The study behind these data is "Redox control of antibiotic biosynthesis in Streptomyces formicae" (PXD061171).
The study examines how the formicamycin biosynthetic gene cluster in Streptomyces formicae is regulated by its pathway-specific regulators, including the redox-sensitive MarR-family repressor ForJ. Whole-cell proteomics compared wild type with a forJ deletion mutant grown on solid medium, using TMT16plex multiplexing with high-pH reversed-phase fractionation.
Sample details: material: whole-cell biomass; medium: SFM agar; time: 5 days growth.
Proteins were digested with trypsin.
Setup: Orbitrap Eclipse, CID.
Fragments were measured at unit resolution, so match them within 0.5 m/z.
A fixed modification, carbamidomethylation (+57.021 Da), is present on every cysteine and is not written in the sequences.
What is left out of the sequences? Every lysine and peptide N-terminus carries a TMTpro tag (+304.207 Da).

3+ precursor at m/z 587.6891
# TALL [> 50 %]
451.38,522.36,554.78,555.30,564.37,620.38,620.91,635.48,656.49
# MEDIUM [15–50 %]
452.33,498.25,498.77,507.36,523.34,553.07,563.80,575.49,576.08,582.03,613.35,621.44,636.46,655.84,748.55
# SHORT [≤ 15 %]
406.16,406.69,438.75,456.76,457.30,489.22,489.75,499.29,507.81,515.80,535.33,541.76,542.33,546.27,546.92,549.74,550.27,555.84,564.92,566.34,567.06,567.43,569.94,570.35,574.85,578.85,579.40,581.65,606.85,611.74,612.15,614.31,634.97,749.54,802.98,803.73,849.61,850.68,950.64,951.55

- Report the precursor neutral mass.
  1760.045 Da, found by subtracting 1.00728 from the m/z and multiplying the difference by 3.

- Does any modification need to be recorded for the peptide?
  No, none.

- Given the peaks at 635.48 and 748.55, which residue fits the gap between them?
  The gap is 113.07, which matches leucine or isoleucine (L/I), residue mass 113.08.

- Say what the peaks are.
  y1+ (451.38), y2+ (522.36), y3+ (635.48), y4+ (748.55), y5+ (849.61), y6+ (950.64), y8++ (574.85), b3+ (613.35), b5++ (406.16), b6++ (456.76), b7++ (507.36), b8++ (563.80), b9++ (620.38), b10++ (655.84), b7-H2O++ (498.25), prec-H2O+++ (582.03), y1+ iso1 (452.33), y2+ iso1 (523.34), b3+ iso1 (614.31), y3+ iso1 (636.46), y4+ iso1 (749.54)

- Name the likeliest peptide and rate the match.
  1) GNHPTTTILAK [confident]

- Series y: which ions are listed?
  y1, y2, y3, y4, y5, y6 and y8.